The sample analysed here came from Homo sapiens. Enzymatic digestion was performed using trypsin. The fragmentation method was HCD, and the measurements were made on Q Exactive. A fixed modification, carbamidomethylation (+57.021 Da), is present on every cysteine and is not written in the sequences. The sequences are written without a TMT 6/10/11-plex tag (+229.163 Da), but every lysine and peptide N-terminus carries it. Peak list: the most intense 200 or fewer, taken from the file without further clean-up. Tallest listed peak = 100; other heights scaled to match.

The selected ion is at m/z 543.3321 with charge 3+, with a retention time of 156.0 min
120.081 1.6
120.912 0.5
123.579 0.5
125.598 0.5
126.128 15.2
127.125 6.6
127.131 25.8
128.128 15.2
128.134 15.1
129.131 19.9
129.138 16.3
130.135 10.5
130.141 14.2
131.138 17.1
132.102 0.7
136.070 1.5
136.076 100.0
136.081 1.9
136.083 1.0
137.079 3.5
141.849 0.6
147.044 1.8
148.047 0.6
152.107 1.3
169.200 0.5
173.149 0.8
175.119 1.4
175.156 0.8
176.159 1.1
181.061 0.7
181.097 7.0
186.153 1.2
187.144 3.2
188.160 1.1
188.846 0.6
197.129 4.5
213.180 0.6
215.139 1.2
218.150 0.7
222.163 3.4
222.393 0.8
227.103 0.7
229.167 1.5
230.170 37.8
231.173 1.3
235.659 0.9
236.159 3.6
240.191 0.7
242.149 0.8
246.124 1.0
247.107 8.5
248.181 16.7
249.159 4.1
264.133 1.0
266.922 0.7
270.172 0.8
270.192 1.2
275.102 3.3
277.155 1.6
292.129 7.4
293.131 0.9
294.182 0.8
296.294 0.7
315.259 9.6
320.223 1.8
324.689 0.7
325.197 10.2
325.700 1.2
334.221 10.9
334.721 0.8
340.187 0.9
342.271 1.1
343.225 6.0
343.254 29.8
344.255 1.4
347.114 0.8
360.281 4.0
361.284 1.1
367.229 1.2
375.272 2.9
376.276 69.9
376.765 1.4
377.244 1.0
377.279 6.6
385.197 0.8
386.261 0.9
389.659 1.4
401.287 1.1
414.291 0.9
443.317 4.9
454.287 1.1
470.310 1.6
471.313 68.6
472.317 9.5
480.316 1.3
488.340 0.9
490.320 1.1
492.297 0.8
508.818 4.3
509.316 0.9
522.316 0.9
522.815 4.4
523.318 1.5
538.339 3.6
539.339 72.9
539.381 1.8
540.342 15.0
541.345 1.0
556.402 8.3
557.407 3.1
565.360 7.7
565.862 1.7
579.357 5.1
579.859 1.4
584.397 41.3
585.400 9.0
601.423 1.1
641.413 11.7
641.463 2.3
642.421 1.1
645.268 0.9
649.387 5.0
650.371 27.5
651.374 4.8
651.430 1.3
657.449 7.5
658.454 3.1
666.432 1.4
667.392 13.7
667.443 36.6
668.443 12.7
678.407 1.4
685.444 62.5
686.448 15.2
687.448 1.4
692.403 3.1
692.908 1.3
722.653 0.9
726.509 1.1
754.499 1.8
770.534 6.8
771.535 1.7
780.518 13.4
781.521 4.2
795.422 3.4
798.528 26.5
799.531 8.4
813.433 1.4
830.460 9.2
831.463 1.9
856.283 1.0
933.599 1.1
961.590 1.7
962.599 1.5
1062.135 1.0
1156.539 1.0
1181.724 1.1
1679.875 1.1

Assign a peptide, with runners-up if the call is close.
LQLTLYQYK
Confidence in the match: very strong, 99%
Runners-up: none close

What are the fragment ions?
reporter (126.128); reporter (127.125); reporter (127.131); reporter (128.128); reporter (128.134); reporter (129.131); reporter (129.138); reporter (130.135); reporter (130.141); reporter (131.138); imm Y (136.076); imm Y isotope (137.079); int(LT-CO) (187.144); int(LT-H2O) (197.129); int(LT) (215.139); tag ion (230.170); tag ion isotope (231.173); int(QL) (242.149); int(LY-CO) (249.159); int(YQ-CO) (264.133); y2++ (270.172); int(LY) (277.155); int(YQ) (292.129); int(YQ) isotope (293.131); a1+ (315.259); b1+ (343.254); b1+ isotope (344.255); y1+ (376.276); y1+ isotope (377.279); a2+ (443.317); b2-NH3+ (454.287); b2+ (471.313); b2+ isotope (472.317); y2-NH3+ (522.316); y2+ (539.339); y2+ isotope (540.342); y2+ 2nd isotope (541.345); a3+ (556.402); a3+ isotope (557.407); b3+ (584.397); b3+ isotope (585.400); y3-H2O+ (649.387); y3-NH3+ (650.371); y3-NH3+ isotope (651.374); a4+ (657.449); a4+ isotope (658.454); y3+ (667.392); b4+ (685.444); b4+ isotope (686.448); b4+ 2nd isotope (687.448); a5+ (770.534); a5+ isotope (771.535); b5-H2O+ (780.518); b5-H2O+ isotope (781.521); b5+ (798.528); b5+ isotope (799.531); y4-NH3+ (813.433); y4+ (830.460); y4+ isotope (831.463); a6+ (933.599); b6+ (961.590); b6+ isotope (962.599)

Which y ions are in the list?
y1, y2, y3 and y4.

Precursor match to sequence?
Calculated m/z 543.3323 implies an error of -0.4 ppm.